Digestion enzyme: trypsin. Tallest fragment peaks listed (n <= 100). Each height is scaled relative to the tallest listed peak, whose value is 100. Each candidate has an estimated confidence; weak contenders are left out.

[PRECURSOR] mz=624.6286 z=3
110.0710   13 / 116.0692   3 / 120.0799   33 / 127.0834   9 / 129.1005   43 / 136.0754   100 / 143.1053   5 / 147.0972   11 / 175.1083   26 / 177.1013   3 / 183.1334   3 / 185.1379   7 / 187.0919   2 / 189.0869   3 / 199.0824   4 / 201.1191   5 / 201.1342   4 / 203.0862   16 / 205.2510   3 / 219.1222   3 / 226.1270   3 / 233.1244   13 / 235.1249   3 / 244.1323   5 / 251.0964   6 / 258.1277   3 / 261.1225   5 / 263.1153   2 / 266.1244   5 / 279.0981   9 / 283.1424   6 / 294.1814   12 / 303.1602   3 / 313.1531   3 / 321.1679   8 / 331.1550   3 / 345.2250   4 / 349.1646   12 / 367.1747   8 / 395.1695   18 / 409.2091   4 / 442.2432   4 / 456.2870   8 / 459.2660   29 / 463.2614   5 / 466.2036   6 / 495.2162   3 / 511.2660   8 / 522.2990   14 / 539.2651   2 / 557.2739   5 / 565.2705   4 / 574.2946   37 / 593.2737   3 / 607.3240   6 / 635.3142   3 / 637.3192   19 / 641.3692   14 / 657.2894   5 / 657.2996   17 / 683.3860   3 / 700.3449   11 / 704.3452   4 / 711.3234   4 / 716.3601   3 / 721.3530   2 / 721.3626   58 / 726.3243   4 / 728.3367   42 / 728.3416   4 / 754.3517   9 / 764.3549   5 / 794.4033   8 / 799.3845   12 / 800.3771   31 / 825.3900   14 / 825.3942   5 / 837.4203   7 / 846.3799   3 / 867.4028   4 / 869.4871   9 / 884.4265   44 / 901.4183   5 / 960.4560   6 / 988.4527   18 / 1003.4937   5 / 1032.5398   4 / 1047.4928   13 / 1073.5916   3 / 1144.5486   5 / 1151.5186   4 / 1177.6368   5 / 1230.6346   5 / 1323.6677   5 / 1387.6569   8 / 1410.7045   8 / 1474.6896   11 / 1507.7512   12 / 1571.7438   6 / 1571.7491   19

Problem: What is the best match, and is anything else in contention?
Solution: YVHQEAPYYFDNGIR (99%)

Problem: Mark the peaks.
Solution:
110.07  Imm-H
120.08  Imm-F
136.08  Imm-Y
261.12  internal PY
266.12  internal HQ
345.23  y3
395.17  internal HQE
442.24  y4-NH3
459.27  y4
466.20  internal HQEA
557.27  y5-NH3
574.29  y5
657.30  b5
700.34  a6
721.36  y6
728.34  b6
825.39  b7
867.40  y7-NH3
884.43  y7
960.46  a8
988.45  b8
1047.49  y8
1144.55  y9
1151.52  b9
Likely also present: AMVPSGASTGIHEALEM[+15.9949]R (3+, m/z 624.97): b2 203.09, y5 635.31, y7 901.42, y13 1387.66, y14 1474.69, y15 1571.75